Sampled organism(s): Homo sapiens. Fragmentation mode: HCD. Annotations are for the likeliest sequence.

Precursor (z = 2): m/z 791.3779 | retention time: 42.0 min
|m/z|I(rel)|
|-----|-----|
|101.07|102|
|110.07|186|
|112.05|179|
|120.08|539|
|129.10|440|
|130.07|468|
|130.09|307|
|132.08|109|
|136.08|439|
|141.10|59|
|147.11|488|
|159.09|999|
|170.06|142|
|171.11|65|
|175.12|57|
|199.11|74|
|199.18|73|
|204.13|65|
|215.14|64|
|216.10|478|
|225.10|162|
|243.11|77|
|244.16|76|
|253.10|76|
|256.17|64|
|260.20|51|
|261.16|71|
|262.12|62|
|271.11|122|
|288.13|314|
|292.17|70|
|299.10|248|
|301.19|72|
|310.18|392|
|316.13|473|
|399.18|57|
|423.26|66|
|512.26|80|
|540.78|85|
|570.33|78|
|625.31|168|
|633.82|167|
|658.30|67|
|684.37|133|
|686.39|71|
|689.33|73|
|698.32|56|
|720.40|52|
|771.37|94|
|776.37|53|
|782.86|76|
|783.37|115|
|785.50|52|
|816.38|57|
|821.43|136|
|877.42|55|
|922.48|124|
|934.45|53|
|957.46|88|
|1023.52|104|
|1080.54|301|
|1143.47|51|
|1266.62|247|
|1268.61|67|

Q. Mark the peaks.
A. 159.09 (W immonium); 120.08 (F immonium); 147.11 (y1+); 316.13 (b2+); 129.10 (y1-H2O+); 136.08 (Y immonium); 310.18 (y2+); 288.13 (a2+); 130.09 (y1-NH3+); 1080.54 (y9+); 1266.62 (y10+); 110.07 (H immonium); 625.31 (y10-NH3++); 633.82 (y10++); 821.43 (y6+); 684.37 (y5+); 922.48 (y7+); 783.37 (precursor-NH3++ 13C); 1023.52 (y8+); 540.78 (y9++); 512.26 (y8++); 570.33 (y4+); 782.86 (precursor-NH3++); 689.33 (y11-H2O++); 261.16 (internal FL); 292.17 (y2-H2O+); 423.26 (y3+); 262.12 (internal NF); 399.18 (internal HNF)

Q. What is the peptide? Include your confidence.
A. WEWGTTHNFLYK (99%)

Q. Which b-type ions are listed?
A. b2.

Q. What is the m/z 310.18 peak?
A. m/z 310.18: y2+, the last 2 residues (YK), charge 1+.

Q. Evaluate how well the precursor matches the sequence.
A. From the calculated m/z, 791.3779, an error of 0.0 ppm follows.

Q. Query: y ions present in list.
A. y1, y2, y3, y4, y5, y6, y7, y8, y9 and y10.